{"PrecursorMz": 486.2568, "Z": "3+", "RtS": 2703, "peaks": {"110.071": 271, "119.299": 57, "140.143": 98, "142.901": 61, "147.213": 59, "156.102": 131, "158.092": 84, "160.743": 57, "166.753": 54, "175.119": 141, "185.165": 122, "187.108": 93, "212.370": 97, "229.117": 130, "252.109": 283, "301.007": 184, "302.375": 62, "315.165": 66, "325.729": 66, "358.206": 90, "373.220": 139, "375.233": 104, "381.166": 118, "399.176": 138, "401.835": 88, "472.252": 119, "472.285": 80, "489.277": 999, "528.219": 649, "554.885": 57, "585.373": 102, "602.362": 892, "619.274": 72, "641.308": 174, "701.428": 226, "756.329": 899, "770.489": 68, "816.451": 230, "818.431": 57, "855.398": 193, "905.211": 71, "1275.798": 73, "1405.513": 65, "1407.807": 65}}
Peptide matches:
1. HNFEIDVLNK[Lactyl]R - 90%
Molecular formula: C64H101N19O20; Monoisotopic mass: 1455.7470 Da; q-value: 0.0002; Stretches of unproven order: H1-N2
Explained peaks:
110.071	imm. H
158.092	y1-NH3
175.119	y1
229.117	int(ID)
252.109	b2
315.165	int(NK[Lactyl])
358.206	y2-NH3
375.233	y2
381.166	b3-H2O
399.176	b3
472.252	y3-NH3
489.277	y3
528.219	b4
602.362	y4
641.308	b5
701.428	y5
756.329	b6
816.451	y6
855.398	b7

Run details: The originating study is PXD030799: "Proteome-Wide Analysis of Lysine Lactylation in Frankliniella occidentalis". Origin (species): Frankliniella sp. BIOUG14947-G11. Conditions of this sample: material: whole insect; extract: anti-lactyllysine immunoaffinity enrichment. Peptides were generated by digestion with trypsin. The instrument was Q Exactive HF, and the fragmentation method was HCD.